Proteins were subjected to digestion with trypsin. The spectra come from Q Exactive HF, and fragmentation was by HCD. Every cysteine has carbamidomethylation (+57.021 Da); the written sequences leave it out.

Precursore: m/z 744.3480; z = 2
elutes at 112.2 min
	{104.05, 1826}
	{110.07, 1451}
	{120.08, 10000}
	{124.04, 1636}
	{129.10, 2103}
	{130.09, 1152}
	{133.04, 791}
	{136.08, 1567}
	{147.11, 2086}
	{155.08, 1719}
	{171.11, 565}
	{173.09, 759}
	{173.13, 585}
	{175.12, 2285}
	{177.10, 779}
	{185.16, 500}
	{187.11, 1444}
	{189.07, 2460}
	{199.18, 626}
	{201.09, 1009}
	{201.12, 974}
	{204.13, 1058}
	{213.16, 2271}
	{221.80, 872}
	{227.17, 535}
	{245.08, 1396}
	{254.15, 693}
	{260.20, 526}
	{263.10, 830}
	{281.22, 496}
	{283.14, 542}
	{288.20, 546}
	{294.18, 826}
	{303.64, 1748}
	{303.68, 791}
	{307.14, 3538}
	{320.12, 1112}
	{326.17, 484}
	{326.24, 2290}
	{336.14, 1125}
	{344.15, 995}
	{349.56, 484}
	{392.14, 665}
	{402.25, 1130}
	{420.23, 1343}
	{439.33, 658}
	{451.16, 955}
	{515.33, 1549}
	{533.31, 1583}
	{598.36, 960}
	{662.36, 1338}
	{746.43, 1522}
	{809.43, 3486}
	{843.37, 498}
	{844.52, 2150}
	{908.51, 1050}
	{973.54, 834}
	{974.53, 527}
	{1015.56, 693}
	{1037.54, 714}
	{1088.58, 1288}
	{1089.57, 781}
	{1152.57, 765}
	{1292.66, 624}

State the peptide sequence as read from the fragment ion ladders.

The precursor at m/z 744.3480 with charge 2+ has a neutral mass of 1486.681 Da.

y ions read from the C-terminal end; the starting point is water plus a proton (19.018):
y1 175.12: +156.10 = R
y2 288.20: +113.08 = L/I
y3 402.25: +114.05 = N
y4 515.33: +113.08 = L/I
y5 662.36: +147.03 = M(+15.99)
y6 809.43: +147.07 = F
y8 1037.54: +228.11 = a gap that fits D + L/I, or E + V, or M + P (order open)
y9 1152.57: +115.03 = D
Delta (MH+ - last y): 335.12 = a gap, not read here

b fragments, read from the N-terminus, starting with one proton (1.007):
b2 189.07: +188.06 = a gap that fits G + M, or S + T (order open)
b3 336.14: +147.07 = F
b4 451.16: +115.02 = D

Putting the steps together: [gap 188.06]FD[gap 228.11]FM[Oxidation]LNLR. This is not a full sequence. L = Leu or Ile.

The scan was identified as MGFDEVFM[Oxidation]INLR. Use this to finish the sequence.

188.06 Da is MG, whose residues add up to 188.062.
228.11 Da is EV, whose residues add up to 228.111.
Its calculated mass is 1486.695 Da, and the precursor gives 1486.681.

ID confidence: 90%
Fragment annotation: 104.05 is immonium M; 120.08 is immonium F; 175.12 is y1; 189.07 is b2; 288.20 is y2; 320.12 is internal GFD; 336.14 is b3; 344.15 is internal DEV; 392.14 is internal FDE; 402.25 is y3; 451.16 is b4; 515.33 is y4; 598.36 is y5-CH4SO; 662.36 is y5; 809.43 is y6; 973.54 is y8-CH4SO; 1037.54 is y8; 1088.58 is y9-CH4SO; 1152.57 is y9; 1292.66 is y11-CH4SO